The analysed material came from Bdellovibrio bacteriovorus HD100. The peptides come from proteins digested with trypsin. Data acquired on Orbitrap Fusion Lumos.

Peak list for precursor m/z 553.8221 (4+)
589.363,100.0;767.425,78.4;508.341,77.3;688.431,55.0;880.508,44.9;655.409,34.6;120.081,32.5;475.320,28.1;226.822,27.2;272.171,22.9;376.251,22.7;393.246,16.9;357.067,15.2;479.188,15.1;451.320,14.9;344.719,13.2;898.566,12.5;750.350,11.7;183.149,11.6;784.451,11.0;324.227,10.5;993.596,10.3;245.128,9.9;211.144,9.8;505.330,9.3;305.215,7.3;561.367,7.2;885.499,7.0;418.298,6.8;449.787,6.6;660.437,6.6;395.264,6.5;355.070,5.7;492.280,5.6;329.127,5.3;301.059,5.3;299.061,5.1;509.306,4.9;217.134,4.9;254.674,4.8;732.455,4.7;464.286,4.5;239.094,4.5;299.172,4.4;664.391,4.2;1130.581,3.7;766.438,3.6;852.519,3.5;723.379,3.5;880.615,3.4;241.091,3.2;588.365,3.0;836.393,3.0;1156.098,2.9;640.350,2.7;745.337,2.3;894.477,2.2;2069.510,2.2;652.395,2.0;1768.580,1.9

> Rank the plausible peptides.
(tmtpro)-AVNVPLLANMTEFGK(tmtpro) 99%

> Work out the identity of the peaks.
120.08 immonium F
183.15 internal PL-CO
211.14 internal PL
254.67 y2^2
299.17 internal LAN
305.22 whole tag
324.23 internal PLL
376.25 b1
395.26 internal PLLA
451.32 y1
475.32 b2
508.34 y2
509.31 internal PLLAN
561.37 a3
589.36 b3
640.35 internal PLLANM
655.41 y3
660.44 a4
688.43 b4
766.44 y4-H2O
767.43 y4-NH3
784.45 y4
885.50 y5
898.57 b6
1130.58 y7

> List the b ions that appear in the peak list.
b1, b2, b3, b4 and b6.

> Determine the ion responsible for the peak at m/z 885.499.
The signal at m/z 885.499 corresponds to y5, namely the last 5 residues (TEFGK), charge 1+.